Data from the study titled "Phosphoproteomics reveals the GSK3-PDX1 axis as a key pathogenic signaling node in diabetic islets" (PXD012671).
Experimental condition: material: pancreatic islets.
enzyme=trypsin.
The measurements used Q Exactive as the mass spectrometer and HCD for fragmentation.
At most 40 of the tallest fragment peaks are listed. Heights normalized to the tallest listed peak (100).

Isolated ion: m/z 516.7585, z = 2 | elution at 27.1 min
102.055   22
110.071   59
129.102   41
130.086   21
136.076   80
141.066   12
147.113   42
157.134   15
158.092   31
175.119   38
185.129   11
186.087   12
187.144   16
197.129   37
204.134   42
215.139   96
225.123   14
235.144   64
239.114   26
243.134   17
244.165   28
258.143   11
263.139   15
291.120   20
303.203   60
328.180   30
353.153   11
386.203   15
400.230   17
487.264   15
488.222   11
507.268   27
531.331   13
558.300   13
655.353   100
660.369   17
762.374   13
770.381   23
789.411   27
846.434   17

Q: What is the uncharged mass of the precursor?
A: (m/z − 1.00728) × 2 = 1031.502 Da.

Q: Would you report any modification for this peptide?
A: None to report.

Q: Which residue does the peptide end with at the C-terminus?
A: The residue is arginine (R).

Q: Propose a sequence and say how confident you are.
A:
1) VYDPASPQR (very strong, 99%)

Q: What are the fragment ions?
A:
175.119: y1 +R
400.230: y3 +PQ
487.264: y4 +S
558.300: y5 +A
655.353: y6 +P
328.180: y6^2
770.381: y7 +D
263.139: b2 +VY
158.092: y1-17
235.144: a2
136.076: imm(Y)

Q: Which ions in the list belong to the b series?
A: b2.

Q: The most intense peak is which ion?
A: The identity of the m/z 655.353 peak is y6: the last 6 residues (PASPQR), charge 1+.